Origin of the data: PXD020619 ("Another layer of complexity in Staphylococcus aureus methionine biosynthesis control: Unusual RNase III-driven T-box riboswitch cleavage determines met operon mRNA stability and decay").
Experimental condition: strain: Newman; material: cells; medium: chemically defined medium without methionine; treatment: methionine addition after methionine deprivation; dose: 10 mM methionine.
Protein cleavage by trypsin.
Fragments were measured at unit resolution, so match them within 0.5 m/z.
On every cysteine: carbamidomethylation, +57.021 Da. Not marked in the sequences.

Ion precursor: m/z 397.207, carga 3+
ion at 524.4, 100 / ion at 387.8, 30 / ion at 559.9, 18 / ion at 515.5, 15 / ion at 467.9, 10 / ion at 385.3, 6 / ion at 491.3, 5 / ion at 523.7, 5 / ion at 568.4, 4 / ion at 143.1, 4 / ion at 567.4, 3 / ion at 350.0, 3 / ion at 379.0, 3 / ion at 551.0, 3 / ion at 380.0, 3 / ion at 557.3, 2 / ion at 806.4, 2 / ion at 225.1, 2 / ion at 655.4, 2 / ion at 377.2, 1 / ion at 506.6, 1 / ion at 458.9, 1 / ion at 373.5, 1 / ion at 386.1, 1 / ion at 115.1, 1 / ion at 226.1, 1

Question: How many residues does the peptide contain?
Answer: Peptide length = 11 residues.

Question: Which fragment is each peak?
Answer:
524.4 y(9)(2+)
559.9 y(10)(2+)
515.5 y(9)-18(2+)
467.9 y(8)(2+)
491.3 y(4)
143.1 b(2)
567.4 b(6)-17
551.0 y(10)-18(2+)
806.4 y(7)
377.2 y(3)

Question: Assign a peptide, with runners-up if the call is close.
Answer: AAIKEADNTEK
How sure: 99%

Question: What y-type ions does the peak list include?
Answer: y3, y4, y7, y8, y9 and y10.